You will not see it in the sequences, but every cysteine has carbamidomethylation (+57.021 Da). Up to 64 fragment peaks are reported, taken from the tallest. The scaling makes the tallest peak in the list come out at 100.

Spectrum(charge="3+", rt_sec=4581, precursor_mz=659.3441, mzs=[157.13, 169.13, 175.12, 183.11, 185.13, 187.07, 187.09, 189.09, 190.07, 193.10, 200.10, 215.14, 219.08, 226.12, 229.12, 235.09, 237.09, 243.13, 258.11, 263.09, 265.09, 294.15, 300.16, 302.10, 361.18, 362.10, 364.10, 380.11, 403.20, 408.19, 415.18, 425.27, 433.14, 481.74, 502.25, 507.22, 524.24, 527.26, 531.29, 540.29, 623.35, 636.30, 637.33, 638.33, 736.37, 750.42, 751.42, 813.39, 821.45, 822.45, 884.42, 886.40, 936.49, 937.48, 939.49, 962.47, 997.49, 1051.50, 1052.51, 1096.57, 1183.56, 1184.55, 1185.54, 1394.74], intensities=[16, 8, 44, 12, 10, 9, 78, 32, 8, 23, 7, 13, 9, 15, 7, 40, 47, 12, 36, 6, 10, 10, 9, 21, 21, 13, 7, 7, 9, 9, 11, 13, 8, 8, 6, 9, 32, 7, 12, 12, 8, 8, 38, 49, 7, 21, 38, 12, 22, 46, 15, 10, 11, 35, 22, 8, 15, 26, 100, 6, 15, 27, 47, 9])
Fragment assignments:
ion	m/z
y1+ +R	175.12
y4+ +DHL	540.29
y7+ +GTN(deam)	813.39
y8+ +A	884.42
y9+ +L	997.49
y10+ +V	1096.57
y14+	1394.74
b3+ +AGE	258.11
b7-NH3+	636.30
Rank 1: AGEVPQAGAVVLAGTN(deam)DHLR (confidence 85%)
Modified residues: deamidation on N16
Theoretical neutral mass: 1975.0123 Da
Precursor mass error: -0.9 ppm
Intensity explained: 12%
Bond coverage: 8 of 19
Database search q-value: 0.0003
From protein: Protein-glutamate methylesterase/protein-glutamine glutaminase 2 (cheB2, Q1LG90)
Species: Cupriavidus metallidurans

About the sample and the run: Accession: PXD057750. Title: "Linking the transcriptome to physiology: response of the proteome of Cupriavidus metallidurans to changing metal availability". This sample is of Cupriavidus metallidurans CH34 origin. Digestion of the proteins employed trypsin. Data were collected with HCD fragmentation on Orbitrap Exploris 480.